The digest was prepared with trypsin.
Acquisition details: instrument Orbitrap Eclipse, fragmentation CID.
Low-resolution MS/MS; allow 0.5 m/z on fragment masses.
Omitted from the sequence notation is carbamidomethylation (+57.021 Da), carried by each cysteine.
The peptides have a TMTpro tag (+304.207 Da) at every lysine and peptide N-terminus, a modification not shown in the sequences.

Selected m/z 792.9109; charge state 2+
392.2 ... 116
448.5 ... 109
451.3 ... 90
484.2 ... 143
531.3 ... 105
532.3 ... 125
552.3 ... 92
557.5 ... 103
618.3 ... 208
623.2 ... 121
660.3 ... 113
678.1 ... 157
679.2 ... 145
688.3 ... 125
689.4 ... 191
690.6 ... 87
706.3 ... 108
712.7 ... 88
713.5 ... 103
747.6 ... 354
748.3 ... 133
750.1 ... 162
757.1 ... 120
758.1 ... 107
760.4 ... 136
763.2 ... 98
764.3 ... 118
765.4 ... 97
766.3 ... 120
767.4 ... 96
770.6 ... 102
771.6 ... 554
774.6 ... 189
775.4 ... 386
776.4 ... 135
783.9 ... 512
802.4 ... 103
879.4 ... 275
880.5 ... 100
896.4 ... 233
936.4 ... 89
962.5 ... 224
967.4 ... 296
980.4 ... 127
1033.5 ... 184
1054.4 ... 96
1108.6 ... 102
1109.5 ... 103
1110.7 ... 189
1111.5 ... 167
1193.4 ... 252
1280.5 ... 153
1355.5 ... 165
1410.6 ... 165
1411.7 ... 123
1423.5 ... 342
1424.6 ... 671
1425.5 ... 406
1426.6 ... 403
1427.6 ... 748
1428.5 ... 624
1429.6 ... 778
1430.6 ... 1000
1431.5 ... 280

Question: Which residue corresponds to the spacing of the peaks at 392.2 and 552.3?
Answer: The step is 160.1; cysteine (C) with carbamidomethylation has residue mass 160.0 and matches it.

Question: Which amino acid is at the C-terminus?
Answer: The residue is arginine (R).

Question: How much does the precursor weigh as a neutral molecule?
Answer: That works out to 1583.807 Da: (m/z − 1.00728) × 2.

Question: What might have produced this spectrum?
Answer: SCACLASGSVLR (0.99)

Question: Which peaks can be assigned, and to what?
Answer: 783.9 is precursor-H2O++; 967.4 is b(6); 1193.4 is y(11); 896.4 is b(5); 962.5 is y(9); 618.3 is y(6); 689.4 is y(7); 1033.5 is y(10); 1410.6 is b(11); 1411.7 is b(11) iso1; 623.2 is b(3); 392.2 is b(1); 531.3 is y(5); 802.4 is y(8); 1054.4 is b(7); 552.3 is b(2)

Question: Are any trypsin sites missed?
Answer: None were missed.